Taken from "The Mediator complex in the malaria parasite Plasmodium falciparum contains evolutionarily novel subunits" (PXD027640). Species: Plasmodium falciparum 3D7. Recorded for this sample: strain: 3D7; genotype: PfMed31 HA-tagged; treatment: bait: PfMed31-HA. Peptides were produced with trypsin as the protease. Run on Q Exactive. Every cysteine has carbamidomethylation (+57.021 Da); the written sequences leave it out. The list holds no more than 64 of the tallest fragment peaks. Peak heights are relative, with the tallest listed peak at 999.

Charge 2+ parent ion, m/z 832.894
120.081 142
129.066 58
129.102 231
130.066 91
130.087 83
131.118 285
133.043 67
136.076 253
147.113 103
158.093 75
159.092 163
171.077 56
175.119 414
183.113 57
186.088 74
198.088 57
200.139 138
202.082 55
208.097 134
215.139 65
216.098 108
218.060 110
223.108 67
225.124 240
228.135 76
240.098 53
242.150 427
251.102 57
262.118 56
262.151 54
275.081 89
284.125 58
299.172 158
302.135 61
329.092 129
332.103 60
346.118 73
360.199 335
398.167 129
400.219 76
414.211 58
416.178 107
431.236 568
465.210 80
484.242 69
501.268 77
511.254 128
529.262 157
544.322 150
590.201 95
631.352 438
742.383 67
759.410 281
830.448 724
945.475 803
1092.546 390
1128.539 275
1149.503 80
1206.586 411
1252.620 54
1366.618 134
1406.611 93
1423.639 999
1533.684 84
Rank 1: LQGCNFDAQSIAGQR
Match confidence: 0.99
Chemical formula: C68H109N23O24S; Intensity explained: 69%; Bond coverage: 12 of 14; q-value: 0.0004; Measured neutral mass: 1663.773 Da
Interpreted peaks:
120.081 142 imm(F)
129.066 58 int. AG
129.102 231 unassigned
130.066 91 unassigned
130.087 83 unassigned
131.118 285 unassigned
133.043 67 imm(C(cam))
136.076 253 unassigned
147.113 103 unassigned
158.093 75 y_1-NH3
159.092 163 unassigned
171.077 56 unassigned
175.119 414 y_1
183.113 57 unassigned
186.088 74 int. QG
198.088 57 int. QS-H2O
200.139 138 unassigned
202.082 55 unassigned
208.097 134 unassigned
215.139 65 unassigned
216.098 108 int. QS
218.060 110 int. GC
223.108 67 unassigned
225.124 240 b_2-NH3
228.135 76 unassigned
240.098 53 unassigned
242.150 427 b_2
251.102 57 unassigned
262.118 56 int. NF
262.151 54 unassigned
275.081 89 int. CN
284.125 58 unassigned
299.172 158 b_3
302.135 61 unassigned
329.092 129 unassigned
332.103 60 int. GCN
346.118 73 int. QGC
360.199 335 y_3
398.167 129 unassigned
400.219 76 int. AQSI
414.211 58 y_4-NH3
416.178 107 unassigned
431.236 568 y_4
465.210 80 unassigned
484.242 69 unassigned
501.268 77 unassigned
511.254 128 unassigned
529.262 157 unassigned
544.322 150 y_5
590.201 95 unassigned
631.352 438 y_6
742.383 67 y_7-NH3
759.410 281 y_7
830.448 724 y_8
945.475 803 y_9
1092.546 390 y_10
1128.539 275 unassigned
1149.503 80 unassigned
1206.586 411 y_11
1252.620 54 unassigned
1366.618 134 y_12
1406.611 93 y_13-NH3
1423.639 999 y_13
1533.684 84 y_14-H2O